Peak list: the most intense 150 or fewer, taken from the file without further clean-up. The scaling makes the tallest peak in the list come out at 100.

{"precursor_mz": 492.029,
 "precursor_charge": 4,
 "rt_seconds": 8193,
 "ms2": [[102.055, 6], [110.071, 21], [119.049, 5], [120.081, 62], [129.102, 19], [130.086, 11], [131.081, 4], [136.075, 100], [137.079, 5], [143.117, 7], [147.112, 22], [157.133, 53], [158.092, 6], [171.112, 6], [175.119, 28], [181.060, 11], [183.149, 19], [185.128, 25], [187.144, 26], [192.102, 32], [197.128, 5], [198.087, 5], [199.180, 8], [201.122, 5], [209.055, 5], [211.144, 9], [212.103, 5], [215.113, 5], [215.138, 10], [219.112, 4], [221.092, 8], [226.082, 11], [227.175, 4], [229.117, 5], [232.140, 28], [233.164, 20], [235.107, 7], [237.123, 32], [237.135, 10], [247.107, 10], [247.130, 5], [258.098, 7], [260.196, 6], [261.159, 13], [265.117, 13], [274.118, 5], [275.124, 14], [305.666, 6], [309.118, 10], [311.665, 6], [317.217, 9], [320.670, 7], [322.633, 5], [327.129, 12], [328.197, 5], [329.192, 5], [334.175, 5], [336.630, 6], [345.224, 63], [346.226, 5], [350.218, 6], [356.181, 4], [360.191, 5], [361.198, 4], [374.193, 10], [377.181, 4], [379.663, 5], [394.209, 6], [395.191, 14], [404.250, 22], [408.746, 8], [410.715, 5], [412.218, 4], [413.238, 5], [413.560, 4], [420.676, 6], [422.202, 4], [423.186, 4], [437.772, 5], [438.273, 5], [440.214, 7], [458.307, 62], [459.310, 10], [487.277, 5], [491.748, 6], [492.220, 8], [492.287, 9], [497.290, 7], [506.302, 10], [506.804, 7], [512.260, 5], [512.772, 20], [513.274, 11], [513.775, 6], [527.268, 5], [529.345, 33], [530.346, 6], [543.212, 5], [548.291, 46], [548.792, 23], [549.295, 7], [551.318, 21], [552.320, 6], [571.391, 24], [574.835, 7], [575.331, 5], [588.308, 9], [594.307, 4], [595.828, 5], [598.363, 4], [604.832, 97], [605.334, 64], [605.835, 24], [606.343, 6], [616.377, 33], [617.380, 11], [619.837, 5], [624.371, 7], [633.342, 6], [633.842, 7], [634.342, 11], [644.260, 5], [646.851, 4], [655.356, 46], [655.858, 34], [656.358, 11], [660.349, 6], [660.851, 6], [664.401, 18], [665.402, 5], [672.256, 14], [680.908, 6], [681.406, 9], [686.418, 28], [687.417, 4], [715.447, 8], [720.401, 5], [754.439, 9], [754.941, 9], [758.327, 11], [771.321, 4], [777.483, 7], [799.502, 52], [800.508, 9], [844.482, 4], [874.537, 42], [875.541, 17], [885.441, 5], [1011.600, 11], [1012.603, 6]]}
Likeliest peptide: ENTLFLVHHPLIFSGLK (99%)
Mods: none; Bonds covered: 13 of 16; Order not shown by the fragments: E1-L4
Ions assigned: 147.112 -> y1 +K, 260.196 -> y2 +L, 317.217 -> y3 +G, 404.250 -> y4 +S, 551.318 -> y5 +F, 664.401 -> y6 +I, 777.483 -> y7 +L, 874.537 -> y8 +P, 437.772 -> y8++, 1011.600 -> y9 +H, 506.302 -> y9++, 574.835 -> y10++ +H, 624.371 -> y11++ +V, 680.908 -> y12++ +L, 754.439 -> y13++ +F, 129.102 -> y1-H2O, 130.086 -> y1-NH3, 226.082 -> b2-H2O, 327.129 -> b3-H2O, 440.214 -> b4-H2O, 102.055 -> a1, 350.218 -> internal LVH, 374.193 -> internal VHH, 487.277 -> internal LVHH, 497.290 -> internal FLVH, 110.071 -> imm H, 120.081 -> imm F, 438.273 -> y8++ iso1, 506.804 -> y9++ iso1, 552.320 -> y5 iso1, 665.402 -> y6 iso1, 681.406 -> y12++ iso1, 754.941 -> y13++ iso1, 875.541 -> y8 iso1, 1012.603 -> y9 iso1

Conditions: Sample details: organism: microbial mat metagenome (Epsilon- and Gammaproteobacteria); material: filamentous microbial biofilm; setting: shallow-water marine gas vent, about 3 m depth; extract: total protein, Laemmli buffer and urea, in-gel trypsin digest; method: label-free nanoLC-MS/MS, C18, Q Exactive HF, data-dependent acquisition. The peptides result from digestion with trypsin.